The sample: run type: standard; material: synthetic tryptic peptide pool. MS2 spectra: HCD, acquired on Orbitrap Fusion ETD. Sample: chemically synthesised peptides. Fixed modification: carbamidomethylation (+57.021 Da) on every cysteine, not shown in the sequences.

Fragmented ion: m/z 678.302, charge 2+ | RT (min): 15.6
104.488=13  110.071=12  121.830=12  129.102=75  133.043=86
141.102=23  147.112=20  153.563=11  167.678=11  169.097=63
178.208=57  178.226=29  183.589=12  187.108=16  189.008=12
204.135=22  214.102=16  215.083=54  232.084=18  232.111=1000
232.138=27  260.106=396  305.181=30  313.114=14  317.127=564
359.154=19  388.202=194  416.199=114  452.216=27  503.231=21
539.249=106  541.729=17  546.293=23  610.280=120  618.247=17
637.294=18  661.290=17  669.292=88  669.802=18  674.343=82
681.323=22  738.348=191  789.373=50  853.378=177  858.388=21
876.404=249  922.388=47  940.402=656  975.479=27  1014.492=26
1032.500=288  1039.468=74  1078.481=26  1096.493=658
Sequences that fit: {"VGCVSDGAASM(ox)TGK": 0.50, "VGVCSDGAASM(ox)TGK": 0.25}
These differ by one swap of neighbours.
Marked peaks (top candidate):
| m/z | ion |
|---|---|
| 147.112 | y_1 |
| 204.135 | y_2 |
| 305.181 | y_3 |
| 452.216 | y_4 |
| 539.249 | y_5 |
| 610.280 | y_6 |
| 681.323 | y_7 |
| 738.348 | y_8 |
| 853.378 | y_9 |
| 940.402 | y_10 |
| 1039.468 | y_11 |
| 317.127 | b_3 |
| 416.199 | b_4 |
| 503.231 | b_5 |
| 618.247 | b_6 |
| 187.108 | y_2-NH3 |
| 546.293 | y_6-CH4SO |
| 674.343 | y_8-CH4SO |
| 789.373 | y_9-CH4SO |
| 876.404 | y_10-CH4SO |
| 922.388 | y_10-H2O |
| 975.479 | y_11-CH4SO |
| 129.102 | a_2 |
| 388.202 | a_4 |
| 669.292 | prec-H2O^2+ |
| 232.111 | CV-CO internal |
| 260.106 | CV internal |
| 359.154 | VSDG internal |
| 133.043 | imm. C(cam) |
| 669.802 | prec-H2O^2+ M+1 |